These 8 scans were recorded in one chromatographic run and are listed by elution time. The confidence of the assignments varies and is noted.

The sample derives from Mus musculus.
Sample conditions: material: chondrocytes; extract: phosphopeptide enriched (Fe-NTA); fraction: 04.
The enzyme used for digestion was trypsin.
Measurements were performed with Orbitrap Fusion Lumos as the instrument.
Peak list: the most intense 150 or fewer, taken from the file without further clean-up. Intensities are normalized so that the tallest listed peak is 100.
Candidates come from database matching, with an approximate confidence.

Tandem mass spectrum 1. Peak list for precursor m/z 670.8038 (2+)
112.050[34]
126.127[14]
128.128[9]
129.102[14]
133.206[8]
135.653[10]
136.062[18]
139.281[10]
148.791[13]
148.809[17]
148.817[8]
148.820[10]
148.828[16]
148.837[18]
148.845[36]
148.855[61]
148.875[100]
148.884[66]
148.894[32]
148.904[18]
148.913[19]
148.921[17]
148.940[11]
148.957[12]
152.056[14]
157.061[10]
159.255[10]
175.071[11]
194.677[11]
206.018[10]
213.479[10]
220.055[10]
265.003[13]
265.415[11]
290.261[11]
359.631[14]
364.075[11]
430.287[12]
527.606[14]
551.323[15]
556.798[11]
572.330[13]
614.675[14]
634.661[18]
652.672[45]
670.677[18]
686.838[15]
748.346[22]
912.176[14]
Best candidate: unknown

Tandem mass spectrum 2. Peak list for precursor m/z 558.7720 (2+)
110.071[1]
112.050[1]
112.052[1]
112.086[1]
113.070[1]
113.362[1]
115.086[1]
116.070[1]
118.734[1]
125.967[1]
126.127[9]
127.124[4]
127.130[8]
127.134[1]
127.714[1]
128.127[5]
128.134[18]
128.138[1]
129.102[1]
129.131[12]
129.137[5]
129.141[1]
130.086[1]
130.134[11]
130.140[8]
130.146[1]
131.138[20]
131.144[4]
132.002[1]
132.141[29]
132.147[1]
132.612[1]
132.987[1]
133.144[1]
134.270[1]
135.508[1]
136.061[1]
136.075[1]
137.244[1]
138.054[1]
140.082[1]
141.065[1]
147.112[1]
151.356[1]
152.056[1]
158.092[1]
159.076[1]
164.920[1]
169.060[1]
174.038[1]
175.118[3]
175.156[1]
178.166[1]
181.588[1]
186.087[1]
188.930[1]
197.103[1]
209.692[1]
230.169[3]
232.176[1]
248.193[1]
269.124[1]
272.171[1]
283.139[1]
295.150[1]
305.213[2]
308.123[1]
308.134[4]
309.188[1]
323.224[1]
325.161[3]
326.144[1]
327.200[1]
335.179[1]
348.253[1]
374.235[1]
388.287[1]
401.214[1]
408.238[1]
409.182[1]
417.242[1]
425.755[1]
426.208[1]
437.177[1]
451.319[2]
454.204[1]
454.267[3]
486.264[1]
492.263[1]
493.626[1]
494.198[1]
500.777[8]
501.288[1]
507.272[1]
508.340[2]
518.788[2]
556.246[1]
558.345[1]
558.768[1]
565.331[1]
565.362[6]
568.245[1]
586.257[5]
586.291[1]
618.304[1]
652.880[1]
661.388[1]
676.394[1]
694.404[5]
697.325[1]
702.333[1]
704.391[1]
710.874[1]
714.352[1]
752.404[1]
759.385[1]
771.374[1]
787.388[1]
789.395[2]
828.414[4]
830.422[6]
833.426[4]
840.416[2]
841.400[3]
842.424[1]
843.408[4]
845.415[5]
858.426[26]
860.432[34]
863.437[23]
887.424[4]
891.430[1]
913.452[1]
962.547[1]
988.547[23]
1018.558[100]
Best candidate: (+42.01)-S(+79.97)GREGGK(+304.21)
Confidence in the match: strong
Alternatives: none found
Assignments: y1 = 451.319; y2 = 508.340; y3 = 565.362; y4 = 694.404; y5++ = 425.755; y6++ = 454.267; y4-H2O = 676.394; y5-NH3++ = 417.242; b2-H3PO4 = 169.060; b3-H3PO4 = 325.161; b4-H3PO4 = 454.204; b6-H3PO4 = 568.245; precursor++ = 558.768; imm. R-NH3 = 112.086; intact tag = 305.213; tag reporter = 126.127; tag reporter = 127.124; tag reporter = 127.130; tag reporter = 127.134; tag reporter = 128.127; tag reporter = 128.134; tag reporter = 128.138; tag reporter = 129.131; tag reporter = 129.137; tag reporter = 129.141; tag reporter = 130.134; tag reporter = 130.140; tag reporter = 130.146; tag reporter = 131.138; tag reporter = 131.144; tag reporter = 132.141; tag reporter = 132.147; tag reporter = 133.144

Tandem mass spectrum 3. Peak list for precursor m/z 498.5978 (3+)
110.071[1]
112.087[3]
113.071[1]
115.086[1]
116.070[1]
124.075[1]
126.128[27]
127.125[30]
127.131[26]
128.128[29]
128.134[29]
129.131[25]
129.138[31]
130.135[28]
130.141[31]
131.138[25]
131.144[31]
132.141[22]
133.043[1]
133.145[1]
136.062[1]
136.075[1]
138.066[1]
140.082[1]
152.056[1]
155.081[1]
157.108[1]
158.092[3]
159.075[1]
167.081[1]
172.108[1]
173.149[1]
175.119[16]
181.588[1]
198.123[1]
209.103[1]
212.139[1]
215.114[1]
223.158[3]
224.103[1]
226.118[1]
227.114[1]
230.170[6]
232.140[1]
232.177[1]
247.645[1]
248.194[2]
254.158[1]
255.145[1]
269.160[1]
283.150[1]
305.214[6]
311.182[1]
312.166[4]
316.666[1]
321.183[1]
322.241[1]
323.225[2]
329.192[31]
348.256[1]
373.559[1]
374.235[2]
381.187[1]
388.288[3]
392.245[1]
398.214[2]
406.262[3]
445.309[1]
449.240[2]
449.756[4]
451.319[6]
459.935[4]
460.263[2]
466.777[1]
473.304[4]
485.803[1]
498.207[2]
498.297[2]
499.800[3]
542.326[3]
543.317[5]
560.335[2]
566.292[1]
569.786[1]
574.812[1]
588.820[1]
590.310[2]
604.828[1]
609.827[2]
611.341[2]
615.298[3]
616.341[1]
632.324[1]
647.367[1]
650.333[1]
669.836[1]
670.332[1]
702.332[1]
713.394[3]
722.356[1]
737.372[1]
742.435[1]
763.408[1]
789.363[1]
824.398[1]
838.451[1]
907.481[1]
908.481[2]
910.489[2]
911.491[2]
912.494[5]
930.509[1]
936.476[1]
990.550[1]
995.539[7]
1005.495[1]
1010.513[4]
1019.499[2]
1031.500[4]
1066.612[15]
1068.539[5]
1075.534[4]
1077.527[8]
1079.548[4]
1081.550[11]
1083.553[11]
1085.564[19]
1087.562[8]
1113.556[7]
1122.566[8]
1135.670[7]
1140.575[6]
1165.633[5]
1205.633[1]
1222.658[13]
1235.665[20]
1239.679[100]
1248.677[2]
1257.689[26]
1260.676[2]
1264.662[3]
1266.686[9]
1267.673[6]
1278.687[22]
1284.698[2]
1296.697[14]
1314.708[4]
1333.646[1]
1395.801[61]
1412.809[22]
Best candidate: (+304.21)-TC(+57.02)K(+304.21)S(+79.97)PGR
Confidence in the match: strong
Alternatives: none found
Assignments: y1 = 175.119; y2 = 232.140; y3 = 329.192; b1 = 406.262; b2 = 566.292; y1-H2O = 157.108; y1-NH3 = 158.092; y2-NH3 = 215.114; y3-H2O = 311.182; y3-NH3 = 312.166; y4-H3PO4 = 398.214; y5-H2O = 910.489; y6-H3PO4 = 990.550; imm. R-NH3 = 112.087; imm. C(cam) = 133.043; intact tag = 305.214; tag reporter = 126.128; tag reporter = 127.125; tag reporter = 127.131; tag reporter = 128.128; tag reporter = 128.134; tag reporter = 129.131; tag reporter = 129.138; tag reporter = 130.135; tag reporter = 130.141; tag reporter = 131.138; tag reporter = 131.144; tag reporter = 132.141; tag reporter = 133.145; y5-H2O 13C = 911.491

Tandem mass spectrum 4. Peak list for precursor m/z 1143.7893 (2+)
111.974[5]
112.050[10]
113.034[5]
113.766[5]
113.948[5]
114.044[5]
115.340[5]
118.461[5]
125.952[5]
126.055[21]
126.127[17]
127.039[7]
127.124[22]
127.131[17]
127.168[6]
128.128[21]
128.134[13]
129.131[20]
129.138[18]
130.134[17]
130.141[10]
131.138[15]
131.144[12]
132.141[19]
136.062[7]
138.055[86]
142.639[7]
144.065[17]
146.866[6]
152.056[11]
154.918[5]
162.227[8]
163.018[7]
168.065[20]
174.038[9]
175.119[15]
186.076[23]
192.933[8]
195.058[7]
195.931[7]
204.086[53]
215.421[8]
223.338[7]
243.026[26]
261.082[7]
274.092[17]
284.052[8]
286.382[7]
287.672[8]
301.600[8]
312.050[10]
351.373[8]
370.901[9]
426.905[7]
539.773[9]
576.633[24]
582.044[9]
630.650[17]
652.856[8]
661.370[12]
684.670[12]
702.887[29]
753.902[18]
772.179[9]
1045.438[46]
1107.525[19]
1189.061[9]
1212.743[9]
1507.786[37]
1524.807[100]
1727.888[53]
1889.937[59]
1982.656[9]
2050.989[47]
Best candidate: no reliable match

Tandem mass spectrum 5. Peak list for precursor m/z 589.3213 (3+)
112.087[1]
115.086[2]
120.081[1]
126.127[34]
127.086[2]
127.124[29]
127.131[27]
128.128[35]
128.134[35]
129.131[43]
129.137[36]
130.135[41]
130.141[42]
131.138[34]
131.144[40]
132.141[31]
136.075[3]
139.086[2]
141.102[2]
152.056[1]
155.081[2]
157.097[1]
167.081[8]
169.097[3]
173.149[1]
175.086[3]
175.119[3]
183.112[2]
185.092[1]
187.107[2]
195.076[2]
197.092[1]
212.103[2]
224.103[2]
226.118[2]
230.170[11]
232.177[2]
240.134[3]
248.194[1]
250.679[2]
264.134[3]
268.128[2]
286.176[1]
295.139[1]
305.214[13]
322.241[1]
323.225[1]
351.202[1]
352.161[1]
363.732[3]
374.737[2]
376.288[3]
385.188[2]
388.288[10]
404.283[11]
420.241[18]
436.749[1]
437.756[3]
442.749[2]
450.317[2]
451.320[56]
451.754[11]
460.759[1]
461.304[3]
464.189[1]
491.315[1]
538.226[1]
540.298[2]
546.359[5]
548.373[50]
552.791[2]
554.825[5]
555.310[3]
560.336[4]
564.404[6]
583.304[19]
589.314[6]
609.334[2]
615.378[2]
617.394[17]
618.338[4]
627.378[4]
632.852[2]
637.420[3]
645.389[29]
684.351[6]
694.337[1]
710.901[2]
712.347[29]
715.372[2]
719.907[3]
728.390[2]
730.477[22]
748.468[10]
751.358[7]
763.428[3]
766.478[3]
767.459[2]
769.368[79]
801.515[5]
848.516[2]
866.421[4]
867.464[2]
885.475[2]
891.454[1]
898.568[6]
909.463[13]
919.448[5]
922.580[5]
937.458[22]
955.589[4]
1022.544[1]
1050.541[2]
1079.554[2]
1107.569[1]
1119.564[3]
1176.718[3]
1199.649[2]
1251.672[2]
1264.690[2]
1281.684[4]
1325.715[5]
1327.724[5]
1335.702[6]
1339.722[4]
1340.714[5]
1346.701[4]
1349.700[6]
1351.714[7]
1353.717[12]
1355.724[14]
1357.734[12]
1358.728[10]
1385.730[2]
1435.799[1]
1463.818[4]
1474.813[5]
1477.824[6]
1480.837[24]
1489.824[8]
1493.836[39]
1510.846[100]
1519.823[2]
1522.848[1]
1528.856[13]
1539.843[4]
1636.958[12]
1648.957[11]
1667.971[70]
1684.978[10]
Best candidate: (+304.21)-DFSRLQS(+79.97)PK(+304.21)
Confidence in the match: weak
Alternatives: none found
Assignments: y1 = 451.320; y2 = 548.373; y3 = 715.372; y7 = 1199.649; b1 = 420.241; y3-H3PO4 = 617.394; b8-H3PO4++ = 609.334; imm. R-NH3 = 112.087; imm. F = 120.081; intact tag = 305.214; tag reporter = 126.127; tag reporter = 127.124; tag reporter = 127.131; tag reporter = 128.128; tag reporter = 128.134; tag reporter = 129.131; tag reporter = 129.137; tag reporter = 130.135; tag reporter = 130.141; tag reporter = 131.138; tag reporter = 131.144; tag reporter = 132.141

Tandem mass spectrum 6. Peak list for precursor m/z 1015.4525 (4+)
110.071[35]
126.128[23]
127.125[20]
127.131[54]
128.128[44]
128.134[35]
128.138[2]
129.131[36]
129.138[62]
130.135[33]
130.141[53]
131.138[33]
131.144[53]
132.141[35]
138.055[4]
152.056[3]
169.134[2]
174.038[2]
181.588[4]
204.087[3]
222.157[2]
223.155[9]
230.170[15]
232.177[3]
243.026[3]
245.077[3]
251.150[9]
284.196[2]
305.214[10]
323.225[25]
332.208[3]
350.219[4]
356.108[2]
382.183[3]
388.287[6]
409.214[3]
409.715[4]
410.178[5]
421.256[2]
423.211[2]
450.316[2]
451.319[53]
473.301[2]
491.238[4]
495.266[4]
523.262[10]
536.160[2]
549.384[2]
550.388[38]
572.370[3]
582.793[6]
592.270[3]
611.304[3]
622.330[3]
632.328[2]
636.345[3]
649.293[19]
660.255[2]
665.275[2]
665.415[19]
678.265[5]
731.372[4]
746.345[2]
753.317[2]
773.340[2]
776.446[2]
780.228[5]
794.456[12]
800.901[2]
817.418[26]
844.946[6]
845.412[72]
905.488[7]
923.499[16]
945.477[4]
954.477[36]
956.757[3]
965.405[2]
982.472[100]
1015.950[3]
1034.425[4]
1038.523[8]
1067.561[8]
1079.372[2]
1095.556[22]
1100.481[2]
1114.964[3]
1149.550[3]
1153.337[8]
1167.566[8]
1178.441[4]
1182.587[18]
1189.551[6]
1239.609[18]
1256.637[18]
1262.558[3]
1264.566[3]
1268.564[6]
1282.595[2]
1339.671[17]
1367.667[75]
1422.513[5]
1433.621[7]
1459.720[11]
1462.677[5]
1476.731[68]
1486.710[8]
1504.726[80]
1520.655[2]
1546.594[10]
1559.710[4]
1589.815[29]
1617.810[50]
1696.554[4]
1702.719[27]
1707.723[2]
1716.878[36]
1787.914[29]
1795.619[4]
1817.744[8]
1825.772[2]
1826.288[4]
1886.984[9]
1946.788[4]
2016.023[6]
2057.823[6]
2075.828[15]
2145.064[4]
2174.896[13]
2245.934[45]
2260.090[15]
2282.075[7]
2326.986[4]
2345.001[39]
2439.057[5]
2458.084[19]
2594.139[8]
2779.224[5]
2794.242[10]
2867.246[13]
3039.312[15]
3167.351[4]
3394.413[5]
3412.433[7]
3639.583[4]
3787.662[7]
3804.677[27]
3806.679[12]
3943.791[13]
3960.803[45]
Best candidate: not identified

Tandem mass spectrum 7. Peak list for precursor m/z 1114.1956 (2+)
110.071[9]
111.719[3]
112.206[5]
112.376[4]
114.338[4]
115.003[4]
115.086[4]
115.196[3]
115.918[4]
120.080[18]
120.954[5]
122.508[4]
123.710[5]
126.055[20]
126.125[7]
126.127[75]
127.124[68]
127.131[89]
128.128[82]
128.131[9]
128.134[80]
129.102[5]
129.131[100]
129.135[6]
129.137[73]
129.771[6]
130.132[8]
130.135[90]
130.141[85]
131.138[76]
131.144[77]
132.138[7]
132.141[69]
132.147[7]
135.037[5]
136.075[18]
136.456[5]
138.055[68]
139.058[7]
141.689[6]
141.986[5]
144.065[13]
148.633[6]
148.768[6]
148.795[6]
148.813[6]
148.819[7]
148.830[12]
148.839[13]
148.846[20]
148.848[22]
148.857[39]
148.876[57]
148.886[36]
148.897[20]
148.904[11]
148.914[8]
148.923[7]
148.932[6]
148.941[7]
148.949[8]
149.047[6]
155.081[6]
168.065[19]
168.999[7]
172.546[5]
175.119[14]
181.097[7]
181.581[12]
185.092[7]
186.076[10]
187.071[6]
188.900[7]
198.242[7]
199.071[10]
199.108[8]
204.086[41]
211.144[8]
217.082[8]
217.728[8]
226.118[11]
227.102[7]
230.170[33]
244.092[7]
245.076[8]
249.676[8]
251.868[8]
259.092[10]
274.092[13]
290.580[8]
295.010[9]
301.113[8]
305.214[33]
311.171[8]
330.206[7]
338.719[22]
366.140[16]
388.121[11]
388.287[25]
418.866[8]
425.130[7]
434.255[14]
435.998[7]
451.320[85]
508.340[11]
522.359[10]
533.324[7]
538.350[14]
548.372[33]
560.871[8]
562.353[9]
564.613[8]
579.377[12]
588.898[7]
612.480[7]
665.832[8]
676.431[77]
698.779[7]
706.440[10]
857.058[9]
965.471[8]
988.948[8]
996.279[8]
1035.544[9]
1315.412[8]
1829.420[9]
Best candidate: unassigned

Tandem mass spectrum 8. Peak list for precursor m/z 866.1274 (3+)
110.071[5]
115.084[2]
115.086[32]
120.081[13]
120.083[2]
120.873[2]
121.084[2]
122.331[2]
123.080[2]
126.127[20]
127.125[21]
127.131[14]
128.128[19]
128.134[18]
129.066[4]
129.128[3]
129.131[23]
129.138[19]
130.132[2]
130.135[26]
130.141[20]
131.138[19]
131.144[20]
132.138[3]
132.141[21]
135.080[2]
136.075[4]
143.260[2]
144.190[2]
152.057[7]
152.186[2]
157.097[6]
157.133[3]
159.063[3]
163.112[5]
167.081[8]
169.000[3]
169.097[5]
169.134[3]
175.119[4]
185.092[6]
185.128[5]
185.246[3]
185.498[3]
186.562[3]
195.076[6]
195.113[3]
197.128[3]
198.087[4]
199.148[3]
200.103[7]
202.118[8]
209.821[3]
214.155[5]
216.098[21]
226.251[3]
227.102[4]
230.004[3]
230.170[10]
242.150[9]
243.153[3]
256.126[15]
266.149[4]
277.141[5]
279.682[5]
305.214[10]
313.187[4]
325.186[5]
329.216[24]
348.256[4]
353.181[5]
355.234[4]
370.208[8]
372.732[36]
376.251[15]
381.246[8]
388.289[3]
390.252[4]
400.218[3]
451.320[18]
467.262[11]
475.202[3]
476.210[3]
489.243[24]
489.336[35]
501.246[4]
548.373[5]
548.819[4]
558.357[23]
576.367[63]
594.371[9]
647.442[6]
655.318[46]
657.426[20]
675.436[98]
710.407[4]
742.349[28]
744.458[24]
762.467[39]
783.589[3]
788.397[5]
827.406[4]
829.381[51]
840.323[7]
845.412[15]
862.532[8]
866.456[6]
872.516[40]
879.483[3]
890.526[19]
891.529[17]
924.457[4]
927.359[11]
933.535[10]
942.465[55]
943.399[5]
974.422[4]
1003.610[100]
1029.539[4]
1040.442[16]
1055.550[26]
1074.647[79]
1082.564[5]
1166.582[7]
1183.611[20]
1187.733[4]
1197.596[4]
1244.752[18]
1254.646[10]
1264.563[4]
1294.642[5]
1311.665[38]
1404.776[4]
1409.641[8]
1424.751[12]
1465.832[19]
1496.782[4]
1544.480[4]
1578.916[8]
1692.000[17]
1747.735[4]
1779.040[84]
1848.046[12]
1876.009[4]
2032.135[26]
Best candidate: not identified